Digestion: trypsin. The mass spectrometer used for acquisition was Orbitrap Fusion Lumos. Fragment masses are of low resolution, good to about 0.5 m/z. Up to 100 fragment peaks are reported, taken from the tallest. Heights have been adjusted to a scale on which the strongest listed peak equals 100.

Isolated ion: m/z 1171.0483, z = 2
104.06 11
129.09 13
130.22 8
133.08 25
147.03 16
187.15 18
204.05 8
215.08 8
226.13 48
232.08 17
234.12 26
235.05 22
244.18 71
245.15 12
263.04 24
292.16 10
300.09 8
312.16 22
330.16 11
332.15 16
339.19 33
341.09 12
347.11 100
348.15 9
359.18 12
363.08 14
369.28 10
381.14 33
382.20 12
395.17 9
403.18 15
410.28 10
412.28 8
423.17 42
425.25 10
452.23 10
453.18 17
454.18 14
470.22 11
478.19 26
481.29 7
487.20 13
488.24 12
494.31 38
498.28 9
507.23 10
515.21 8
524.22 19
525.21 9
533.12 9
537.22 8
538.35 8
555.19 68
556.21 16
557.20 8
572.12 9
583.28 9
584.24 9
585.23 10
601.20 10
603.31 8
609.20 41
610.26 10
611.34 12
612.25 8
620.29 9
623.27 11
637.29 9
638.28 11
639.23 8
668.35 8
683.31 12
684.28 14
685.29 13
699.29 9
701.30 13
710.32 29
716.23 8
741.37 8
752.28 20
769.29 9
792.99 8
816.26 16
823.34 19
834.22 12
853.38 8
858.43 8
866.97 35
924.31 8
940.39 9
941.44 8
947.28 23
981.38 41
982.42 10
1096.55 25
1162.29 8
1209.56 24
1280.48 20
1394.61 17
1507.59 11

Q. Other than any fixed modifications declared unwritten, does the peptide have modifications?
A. Yes, as follows: carbamidomethylation on C3.

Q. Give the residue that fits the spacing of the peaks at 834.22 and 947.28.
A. Observed difference: 113.06. Matching residue: leucine or isoleucine (L/I). Residue mass: 113.08.

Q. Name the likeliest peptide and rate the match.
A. MMC(+57.02)ADPQLNALDGTLSELFSK
Confidence: firm

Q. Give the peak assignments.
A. b3 at 423.17, y9 at 981.38, b5 at 609.20, y4 at 494.31, y16(2+) at 866.97, y3 at 381.14, y6 at 710.32, y2 at 234.12, y10 at 1096.55, b2 at 263.04, y11 at 1209.56, b8 at 947.28, y12 at 1280.48, y7 at 823.34, y13 at 1394.61, y1 at 147.03, b7-H2O at 816.26, y3-H2O at 363.08, y1-H2O at 129.09, b7 at 834.22, y3 13C at 382.20, y5 at 623.27, y14 at 1507.59, b5 13C at 610.26, y9 13C at 982.42, a3 at 395.17, y8 or y17(2+) at 924.31

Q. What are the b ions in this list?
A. b2, b3, b5, b7 and b8.

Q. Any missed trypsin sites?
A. The peptide contains none.

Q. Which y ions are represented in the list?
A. y1, y2, y3, y4, y5, y6, y7, y9, y10, y11, y12, y13, y14 and y16.

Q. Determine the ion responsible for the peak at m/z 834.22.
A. m/z 834.22 is assigned as b7, that is, the first 7 residues (MMCADPQ), charge 1+.